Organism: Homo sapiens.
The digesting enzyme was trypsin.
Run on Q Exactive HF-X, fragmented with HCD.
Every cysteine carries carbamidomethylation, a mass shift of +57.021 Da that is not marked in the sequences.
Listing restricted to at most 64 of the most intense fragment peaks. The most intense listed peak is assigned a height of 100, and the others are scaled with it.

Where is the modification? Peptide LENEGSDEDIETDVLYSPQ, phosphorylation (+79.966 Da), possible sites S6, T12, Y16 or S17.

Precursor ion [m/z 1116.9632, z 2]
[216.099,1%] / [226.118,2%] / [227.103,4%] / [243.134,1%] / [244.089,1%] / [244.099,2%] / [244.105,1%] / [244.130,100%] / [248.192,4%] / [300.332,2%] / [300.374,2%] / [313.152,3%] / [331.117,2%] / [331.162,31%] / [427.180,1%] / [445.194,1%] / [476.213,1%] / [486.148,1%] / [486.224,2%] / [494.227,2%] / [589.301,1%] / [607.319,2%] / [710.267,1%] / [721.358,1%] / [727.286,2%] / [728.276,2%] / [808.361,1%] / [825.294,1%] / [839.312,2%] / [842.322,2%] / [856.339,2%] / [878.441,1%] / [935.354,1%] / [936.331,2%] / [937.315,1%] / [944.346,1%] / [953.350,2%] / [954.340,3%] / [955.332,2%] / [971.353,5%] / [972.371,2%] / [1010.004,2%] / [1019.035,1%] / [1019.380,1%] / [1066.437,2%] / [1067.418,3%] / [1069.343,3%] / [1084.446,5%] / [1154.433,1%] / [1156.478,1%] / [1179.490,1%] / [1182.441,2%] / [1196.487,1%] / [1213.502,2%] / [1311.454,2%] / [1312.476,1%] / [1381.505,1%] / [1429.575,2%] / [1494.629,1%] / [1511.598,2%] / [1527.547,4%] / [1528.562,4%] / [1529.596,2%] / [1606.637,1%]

Site assignment: S6 (LENEGS(+79.97)DEDIETDVLYSPQ). The site that agrees with b9 at 1069.343, b10 at 1182.441 and b11 at 1311.454 is S6 and not T12. The site that agrees with y4 at 494.227, b9 at 1069.343 and b13 at 1527.547 is S6 and not Y16. The ion evidence from y3 at 331.162, b9 at 1069.343 and b13 at 1527.547 matches a modified S6 and not a modification on S17.

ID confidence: firm
Interpreted peaks:
m/z 226.12: y2-H2O
m/z 227.10: y2-NH3
m/z 243.13: b2
m/z 244.13: y2
m/z 313.15: y3-H2O
m/z 331.16: y3
m/z 445.19: internal-ETDV
m/z 476.21: y4-H2O
m/z 486.22: b4
m/z 494.23: y4
m/z 589.30: y5-H2O
m/z 607.32: y5
m/z 727.29: b7-H3PO4
m/z 856.34: b8-H3PO4
m/z 971.35: b9-H3PO4
m/z 1069.34: b9
m/z 1084.45: b10-H3PO4
m/z 1154.43: a10
m/z 1182.44: b10
m/z 1213.50: b11-H3PO4
m/z 1311.45: b11
m/z 1429.58: b13-H3PO4
m/z 1527.55: b13
m/z 1528.56: b13+i